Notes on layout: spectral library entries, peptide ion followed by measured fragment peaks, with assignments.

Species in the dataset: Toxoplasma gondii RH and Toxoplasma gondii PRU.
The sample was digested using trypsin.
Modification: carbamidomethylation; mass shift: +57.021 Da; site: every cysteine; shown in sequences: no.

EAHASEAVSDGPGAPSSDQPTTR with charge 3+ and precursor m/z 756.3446
299.062	4	?
359.029	3	?
409.185	1	b4
414.165	1	?
415.037	2	?
474.268	4	y4
494.739	4	y9 2+
496.215	1	b5
602.324	11	y5
607.792	1	?
625.258	1	b6
678.284	5	b7-H2O
696.296	11	b7
723.329	2	b16-H2O 2+
739.201	2	?
795.360	12	b8
804.384	3	y7
829.744	2	?
891.412	11	y8
907.395	4	?
988.467	100	y9
1054.439	10	b11
1116.524	4	y11
Confidence in the match: firm, 99%

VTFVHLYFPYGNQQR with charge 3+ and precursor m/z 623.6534
110.072	2	Imm-H
120.081	7	Imm-F
129.103	3	?
136.076	4	Imm-Y
144.081	1	?
147.114	2	?
173.129	2	a2
175.119	4	y1
197.129	1	?
201.125	3	b2
233.129	3	?
239.095	2	?
246.156	3	?
260.197	3	?
283.145	1	?
303.177	2	y2
364.187	9	?
384.202	6	internal-FVH
396.201	3	?
414.210	3	y3-NH3
416.736	2	?
424.200	1	?
431.238	4	y3
431.714	4	y7 2+
544.334	14	?
556.331	3	?
584.316	12	b5
598.337	4	?
602.301	72	y5
697.403	29	b6
761.397	6	y12 2+
765.363	77	y6
847.399	7	?
860.458	29	b7
862.418	100	y7
875.458	5	?
908.483	6	?
1007.531	8	b8
1009.484	23	y8
1172.541	24	y9
Confidence in the match: firm, 99%

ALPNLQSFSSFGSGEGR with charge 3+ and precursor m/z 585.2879
120.081	20	Imm-F
129.103	6	?
130.087	2	?
136.077	5	?
145.061	1	internal-GS
147.113	2	?
149.666	1	?
157.134	6	a2
175.120	5	y1
178.054	2	?
185.129	3	b2
201.124	6	?
207.113	5	internal-SF-CO
210.026	16	?
212.104	12	internal-PN
215.140	3	?
216.098	9	internal-QS
223.047	3	?
232.140	9	y2
233.740	3	?
235.107	6	internal-SF
244.093	3	internal-GEG
245.131	3	?
325.188	10	internal-LPN
361.184	6	y3
418.205	7	y4
426.270	7	?
453.250	10	?
505.236	43	y5
550.398	32	?
562.260	100	y6
620.051	17	?
709.326	27	y7
796.361	32	y8
883.381	30	y9
1117.480	43	y11
1265.087	46	?
Confidence in the match: firm, 99%

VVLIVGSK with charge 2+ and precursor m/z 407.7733
110.072	2	?
120.081	6	?
129.103	8	y1-H2O
130.087	3	y1-NH3
136.076	4	?
143.118	3	?
147.113	4	y1
171.150	21	a2
175.120	7	?
201.124	2	?
211.144	2	?
213.160	3	internal-VL
215.140	2	?
227.176	7	internal-LI
229.119	1	?
234.146	5	y2
255.147	1	?
260.648	1	?
261.157	4	?
273.157	3	y3-H2O
288.203	2	?
291.167	23	y3
337.263	1	?
350.213	2	?
372.224	2	y4-H2O
390.236	55	y4
413.227	2	?
425.263	4	?
489.277	5	?
501.275	2	?
503.319	25	y5
513.315	15	?
520.289	10	?
540.262	3	?
602.360	12	?
616.405	100	y6
650.375	11	?
699.411	9	?
715.468	21	y7
749.447	8	?
Confidence in the match: firm, 99%

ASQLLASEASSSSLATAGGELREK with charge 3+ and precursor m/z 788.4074
269.125	5	b3-H2O
287.135	9	b3
400.220	10	b4
527.259	9	?
545.344	9	y4
640.343	7	?
703.362	4	y14 2+
731.411	10	y6
746.883	9	y15 2+
771.400	3	y7-NH3
775.406	4	?
779.371	4	?
782.402	12	y16 2+
803.397	7	?
837.914	3	y17-H2O 2+
846.925	7	y17 2+
859.464	46	y8
890.438	45	y18 2+
903.445	4	?
916.948	12	y19-H2O 2+
921.459	4	?
925.958	56	y19 2+
960.514	73	y9
982.500	38	y20 2+
1004.487	31	?
1013.530	6	y10-H2O
1031.549	100	y10
1034.495	11	?
1039.037	6	y21 2+
1139.540	20	?
1144.631	39	y11
1167.543	8	?
1231.660	54	y12
1286.609	12	?
1314.613	8	?
1318.691	43	y13
1405.724	51	y14
1429.632	26	?
1492.759	61	y15
1563.775	13	y16
Confidence in the match: firm, 99%

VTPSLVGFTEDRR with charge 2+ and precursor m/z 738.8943
175.120	4	y1
280.166	5	b3-H2O
298.177	6	b3
313.210	4	y2-H2O
331.221	15	y2
397.247	3	internal-PSLV
480.286	3	b5-H2O
490.254	4	y8 2+
498.295	3	b5
546.796	3	y9 2+
590.304	3	y10 2+
629.830	18	y11-H2O 2+
638.837	100	y11 2+
658.331	4	y5-H2O
667.350	6	?
689.361	15	y12 2+
697.323	6	?
706.316	6	?
716.883	12	?
724.327	3	?
729.893	19	prec-H2O 2+
805.388	9	y6-H2O
820.393	10	?
823.401	3	y6
863.404	37	y7-NH3
880.429	14	y7
901.421	3	?
919.461	8	?
946.457	16	?
958.444	3	?
962.472	23	y8-NH3
979.493	7	y8
1075.552	10	y9-NH3
1091.535	6	?
1102.547	10	?
1120.558	14	?
1162.574	10	y10-NH3
1258.641	23	y11-H2O
1276.658	11	y11
1320.674	9	?
Confidence in the match: firm, 99%